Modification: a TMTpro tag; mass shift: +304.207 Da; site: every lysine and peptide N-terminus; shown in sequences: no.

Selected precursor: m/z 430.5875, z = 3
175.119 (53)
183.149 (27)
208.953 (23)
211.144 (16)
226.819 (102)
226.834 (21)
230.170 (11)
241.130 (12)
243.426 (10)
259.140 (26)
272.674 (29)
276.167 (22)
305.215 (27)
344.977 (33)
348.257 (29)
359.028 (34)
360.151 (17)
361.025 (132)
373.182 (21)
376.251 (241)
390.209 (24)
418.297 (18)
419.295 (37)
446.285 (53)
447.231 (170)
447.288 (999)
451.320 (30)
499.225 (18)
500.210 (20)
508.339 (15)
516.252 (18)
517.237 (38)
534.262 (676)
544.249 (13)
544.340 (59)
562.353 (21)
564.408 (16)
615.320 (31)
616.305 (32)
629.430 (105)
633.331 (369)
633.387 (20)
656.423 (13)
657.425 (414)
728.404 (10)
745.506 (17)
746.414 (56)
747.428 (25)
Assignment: AAPLVSGNTR (confidence 99%)
Modified residues: only the fixed ones
Theoretical neutral mass: 1288.7424 Da
Mass error: -1.3 ppm
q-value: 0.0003
Protein match: Tetratricopeptide repeat protein (Bd0831, Q6MPL8)
Location: 37-46
Precursor neutral mass: 1288.741 Da
Order taken from the database: none
Ions assigned: 175.12 = y1+ | 276.17 = y2+ | 390.21 = y3+ | 447.23 = y4+ | 534.26 = y5+ | 633.33 = y6+ | 746.41 = y7+ | 376.25 = b1+ | 447.29 = b2+ | 544.34 = b3+ | 657.43 = b4+ | 259.14 = y2-NH3+ | 373.18 = y3-NH3+ | 516.25 = y5-H2O+ | 517.24 = y5-NH3+ | 615.32 = y6-H2O+ | 616.31 = y6-NH3+ | 728.40 = y7-H2O+ | 348.26 = a1+ | 419.30 = a2+ | 629.43 = a4+ | 183.15 = internal-PL-CO | 211.14 = internal-PL | 360.15 = internal-SGNT | 305.22 = cleaved tag

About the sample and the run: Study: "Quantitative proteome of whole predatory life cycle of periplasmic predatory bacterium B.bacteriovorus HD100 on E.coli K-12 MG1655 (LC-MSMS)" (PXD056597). Material from Bdellovibrio bacteriovorus HD100 was analysed. Sample details: strain: HD100 and K-12 MG1655; material: cell pellet; genotype: wild type; medium: Ca/HEPES buffer. The proteins were cleaved with trypsin. The instrument in this experiment was Orbitrap Fusion Lumos.